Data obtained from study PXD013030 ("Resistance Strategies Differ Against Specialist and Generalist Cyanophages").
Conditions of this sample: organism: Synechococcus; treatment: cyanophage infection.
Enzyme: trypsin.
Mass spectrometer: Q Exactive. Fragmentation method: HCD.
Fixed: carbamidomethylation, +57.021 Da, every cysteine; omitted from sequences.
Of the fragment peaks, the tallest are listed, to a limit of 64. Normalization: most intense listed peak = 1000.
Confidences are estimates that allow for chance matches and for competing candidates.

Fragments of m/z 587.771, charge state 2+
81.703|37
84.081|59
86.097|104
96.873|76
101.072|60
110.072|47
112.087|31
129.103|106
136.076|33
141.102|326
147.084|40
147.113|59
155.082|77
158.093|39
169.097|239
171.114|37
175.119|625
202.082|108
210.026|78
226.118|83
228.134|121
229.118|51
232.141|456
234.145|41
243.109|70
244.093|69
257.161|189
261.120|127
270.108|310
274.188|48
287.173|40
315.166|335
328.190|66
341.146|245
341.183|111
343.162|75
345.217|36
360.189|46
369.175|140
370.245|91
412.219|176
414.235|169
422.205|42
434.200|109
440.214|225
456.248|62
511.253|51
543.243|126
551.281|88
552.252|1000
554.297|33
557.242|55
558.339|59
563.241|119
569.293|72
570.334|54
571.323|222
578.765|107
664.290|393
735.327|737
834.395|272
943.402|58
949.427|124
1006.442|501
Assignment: APGDVATESDGR (99%)
Formula: C46H75N15O21
Calculated monoisotopic mass: 1173.5262 Da
Cleavages seen: 10 of 11
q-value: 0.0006
Precursor neutral mass: 1173.527 Da
Ion assignments: 112.087 = R-NH3 immonium; 141.102 = a2; 155.082 = PG internal; 158.093 = y1-NH3; 169.097 = b2; 171.114 = VA internal; 175.119 = y1; 226.118 = b3; 232.141 = y2; 270.108 = PGD internal; 341.146 = b4; 343.162 = GDVA internal; 369.175 = PGDV internal; 412.219 = a5; 422.205 = b5-H2O; 434.200 = y4; 440.214 = b5; 511.253 = b6; 543.243 = y11-H2O^2; 552.252 = y11^2; 563.241 = y5; 578.765 = precursor-H2O^2; 664.290 = y6; 735.327 = y7; 834.395 = y8; 943.402 = b10; 949.427 = y9; 1006.442 = y10